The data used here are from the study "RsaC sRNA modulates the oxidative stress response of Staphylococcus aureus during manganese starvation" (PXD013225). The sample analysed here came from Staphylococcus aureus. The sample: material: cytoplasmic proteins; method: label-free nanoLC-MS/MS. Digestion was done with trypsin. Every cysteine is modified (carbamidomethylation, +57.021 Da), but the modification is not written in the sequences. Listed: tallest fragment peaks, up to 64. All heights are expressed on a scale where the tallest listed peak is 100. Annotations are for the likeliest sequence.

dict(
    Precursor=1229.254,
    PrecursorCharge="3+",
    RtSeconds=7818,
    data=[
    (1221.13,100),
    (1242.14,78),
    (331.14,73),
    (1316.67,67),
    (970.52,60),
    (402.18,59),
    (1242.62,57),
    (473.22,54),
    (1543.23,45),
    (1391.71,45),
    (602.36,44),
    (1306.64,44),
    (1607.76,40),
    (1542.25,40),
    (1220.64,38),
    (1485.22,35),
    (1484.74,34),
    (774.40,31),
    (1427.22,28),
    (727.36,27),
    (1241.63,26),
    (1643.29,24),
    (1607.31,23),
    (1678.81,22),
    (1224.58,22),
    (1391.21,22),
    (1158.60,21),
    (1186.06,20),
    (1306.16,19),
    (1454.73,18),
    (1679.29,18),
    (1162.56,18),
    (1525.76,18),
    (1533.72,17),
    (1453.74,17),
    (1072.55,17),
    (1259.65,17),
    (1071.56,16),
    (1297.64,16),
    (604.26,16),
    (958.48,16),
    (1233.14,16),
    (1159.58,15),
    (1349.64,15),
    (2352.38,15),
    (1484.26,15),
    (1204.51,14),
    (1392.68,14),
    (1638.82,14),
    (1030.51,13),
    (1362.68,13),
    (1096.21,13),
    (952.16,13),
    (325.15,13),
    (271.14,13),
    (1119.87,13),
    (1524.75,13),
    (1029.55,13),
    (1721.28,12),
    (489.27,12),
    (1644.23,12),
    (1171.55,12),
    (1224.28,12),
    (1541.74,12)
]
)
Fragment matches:
- 489.27: y4
- 602.36: y5 +L
- 774.40: y7 +GD
- 970.52: y9 +PV
- 1071.56: y10 +T
- 1158.60: y11 +S
- 1259.65: y12 +T
- 1316.67: y13 +G
- 1453.74: y14 +H
- 727.36: y14 2+
- 1524.75: y15 +A
- 1638.82: y16 +N
- 1241.63: y23 2+
- 1306.16: y24 2+ +E
- 1362.68: y25 2+ +I
- 1391.21: y26 2+ +G
- 1484.26: y28 2+ +DA
- 1541.74: y29 2+ +D
- 331.14: b3 +AMQ
- 402.18: b4 +A
- 473.22: b5 +A
- 604.26: b6 +M
- 1204.51: b12
- 1242.62: y12-NH3
- 1233.14: y23-NH3 2+
- 1297.64: y24-NH3 2+
- 1349.64: b26-H2O 2+
- 1533.72: b30-H2O 2+
- 271.14: QAA internal
- 1391.71: y26 2+ 13C
- 1525.76: y15 13C
- 1542.25: y29 2+ 13C
Best hit: AMQAAMDDAGIEPKDVQYLNAHGTSTPVGDLNEVK
Confidence: confident
Modified residues: none
Elemental formula: C156H249N43O56S2
Matched intensity: 53%
Bonds covered: 20 of 34
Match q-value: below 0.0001
Residues the ladder does not order: A1-Q3, D8-A9, P13-L19, P27-V28, G29-D30, N32-K35